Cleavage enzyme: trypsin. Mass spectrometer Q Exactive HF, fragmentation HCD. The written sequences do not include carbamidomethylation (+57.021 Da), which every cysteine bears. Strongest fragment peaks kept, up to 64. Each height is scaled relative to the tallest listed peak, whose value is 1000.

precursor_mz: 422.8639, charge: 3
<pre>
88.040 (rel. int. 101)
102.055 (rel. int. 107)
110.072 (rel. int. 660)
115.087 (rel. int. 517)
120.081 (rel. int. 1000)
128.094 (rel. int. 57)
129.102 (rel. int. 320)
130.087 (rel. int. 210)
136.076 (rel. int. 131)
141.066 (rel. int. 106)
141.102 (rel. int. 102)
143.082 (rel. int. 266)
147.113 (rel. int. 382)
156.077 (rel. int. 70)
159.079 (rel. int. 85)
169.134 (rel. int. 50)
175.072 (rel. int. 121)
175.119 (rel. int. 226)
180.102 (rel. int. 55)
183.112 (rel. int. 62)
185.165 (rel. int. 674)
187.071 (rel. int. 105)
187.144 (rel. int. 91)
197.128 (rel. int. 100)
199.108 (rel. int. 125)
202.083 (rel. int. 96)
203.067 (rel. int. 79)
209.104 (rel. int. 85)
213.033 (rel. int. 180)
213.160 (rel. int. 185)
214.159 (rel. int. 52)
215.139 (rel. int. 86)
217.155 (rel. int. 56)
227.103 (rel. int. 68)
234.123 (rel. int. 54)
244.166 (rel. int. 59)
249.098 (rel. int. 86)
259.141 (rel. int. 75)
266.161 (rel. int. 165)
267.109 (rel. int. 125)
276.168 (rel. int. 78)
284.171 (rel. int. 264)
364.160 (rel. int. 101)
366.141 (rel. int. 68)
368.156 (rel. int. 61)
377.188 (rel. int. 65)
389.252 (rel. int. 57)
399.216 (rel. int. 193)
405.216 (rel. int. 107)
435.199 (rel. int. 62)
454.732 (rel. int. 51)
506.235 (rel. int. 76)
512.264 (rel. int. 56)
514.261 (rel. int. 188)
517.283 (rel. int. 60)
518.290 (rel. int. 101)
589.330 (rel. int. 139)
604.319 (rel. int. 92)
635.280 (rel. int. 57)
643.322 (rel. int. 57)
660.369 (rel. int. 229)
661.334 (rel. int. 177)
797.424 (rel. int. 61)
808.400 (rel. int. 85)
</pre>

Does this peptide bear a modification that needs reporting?
Nope.

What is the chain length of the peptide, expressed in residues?
Number of residues: 11.

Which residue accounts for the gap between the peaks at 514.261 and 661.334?
Measured gap 147.073 versus residue mass 147.068: a match to phenylalanine (F).

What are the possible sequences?
AADSNFFTEHK, 99%

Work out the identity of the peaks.
147.113 y1; 284.171 y2; 514.261 y4; 661.334 y5; 808.400 y6; 143.082 b2; 129.102 y1-H2O; 130.087 y1-NH3; 266.161 y2-H2O; 643.322 y5-H2O; 115.087 a2; 368.156 internal TEH; 88.040 Imm-D; 102.055 Imm-E; 110.072 Imm-H; 120.081 Imm-F

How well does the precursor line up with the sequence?
That is an error of +1.7 ppm, since the calculated m/z is 422.8632.

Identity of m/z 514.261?
The annotation at m/z 514.261 is y4, which stands for the last 4 residues (TEHK), charge 1+.